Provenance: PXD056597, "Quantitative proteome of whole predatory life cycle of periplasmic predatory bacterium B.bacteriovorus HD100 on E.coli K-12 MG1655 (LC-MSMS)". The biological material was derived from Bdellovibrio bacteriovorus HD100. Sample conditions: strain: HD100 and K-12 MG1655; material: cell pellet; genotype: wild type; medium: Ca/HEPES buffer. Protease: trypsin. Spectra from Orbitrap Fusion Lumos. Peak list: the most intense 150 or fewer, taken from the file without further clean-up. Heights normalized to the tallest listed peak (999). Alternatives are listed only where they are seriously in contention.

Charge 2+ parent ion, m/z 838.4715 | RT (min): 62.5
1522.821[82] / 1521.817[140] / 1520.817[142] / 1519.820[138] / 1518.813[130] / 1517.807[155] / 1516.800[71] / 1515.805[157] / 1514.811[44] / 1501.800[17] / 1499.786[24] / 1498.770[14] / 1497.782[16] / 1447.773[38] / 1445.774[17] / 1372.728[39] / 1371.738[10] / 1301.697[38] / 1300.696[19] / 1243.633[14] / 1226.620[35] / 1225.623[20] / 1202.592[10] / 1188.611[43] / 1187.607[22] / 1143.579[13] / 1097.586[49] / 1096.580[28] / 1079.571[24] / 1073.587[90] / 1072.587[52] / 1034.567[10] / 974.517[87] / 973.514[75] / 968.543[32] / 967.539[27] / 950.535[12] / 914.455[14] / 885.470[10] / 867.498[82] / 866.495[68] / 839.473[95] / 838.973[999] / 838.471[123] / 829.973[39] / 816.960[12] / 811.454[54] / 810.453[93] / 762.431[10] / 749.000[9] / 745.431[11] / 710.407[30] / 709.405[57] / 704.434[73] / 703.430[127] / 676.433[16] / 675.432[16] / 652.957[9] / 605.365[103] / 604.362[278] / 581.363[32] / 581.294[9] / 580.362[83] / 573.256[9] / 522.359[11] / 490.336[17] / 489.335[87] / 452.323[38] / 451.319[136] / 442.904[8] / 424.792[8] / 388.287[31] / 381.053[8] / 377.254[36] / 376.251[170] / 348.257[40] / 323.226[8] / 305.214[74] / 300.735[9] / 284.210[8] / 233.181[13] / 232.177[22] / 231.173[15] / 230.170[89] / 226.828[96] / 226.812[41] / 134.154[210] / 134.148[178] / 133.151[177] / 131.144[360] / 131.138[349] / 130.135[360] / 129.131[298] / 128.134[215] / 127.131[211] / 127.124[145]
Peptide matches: {"[TMTpro]-ALDVYTEEK[TMTpro]": "99%"}
Mods: a TMTpro tag on the N-terminus and a TMTpro tag on K9 | Error: -2.4 ppm | Explained intensity: 58% | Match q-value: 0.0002 | Protein: Glutamine amidotransferase (B9G79_01210, A0A1Z3N468) | Stretches of unproven order: none
Fragment annotation: 451.32 (y1), 580.36 (y2), 709.41 (y3), 810.45 (y4), 973.51 (y5), 1072.59 (y6), 1187.61 (y7), 1300.70 (y8), 376.25 (b1), 489.34 (b2), 604.36 (b3), 703.43 (b4), 866.50 (b5), 967.54 (b6), 1096.58 (b7), 1225.62 (b8), 348.26 (a1), 675.43 (a4), 838.47 (prec++), 305.21 (intact tag), 127.12 (tag reporter), 127.13 (tag reporter), 128.13 (tag reporter), 129.13 (tag reporter), 130.14 (tag reporter), 131.14 (tag reporter), 131.14 (tag reporter), 133.15 (tag reporter), 134.15 (tag reporter), 134.15 (tag reporter), 377.25 (b1 13C), 452.32 (y1 13C), 490.34 (b2 13C), 581.36 (y2 13C), 605.37 (b3 13C), 704.43 (b4 13C), 710.41 (y3 13C), 811.45 (y4 13C), 968.54 (b6 13C), 974.52 (y5 13C)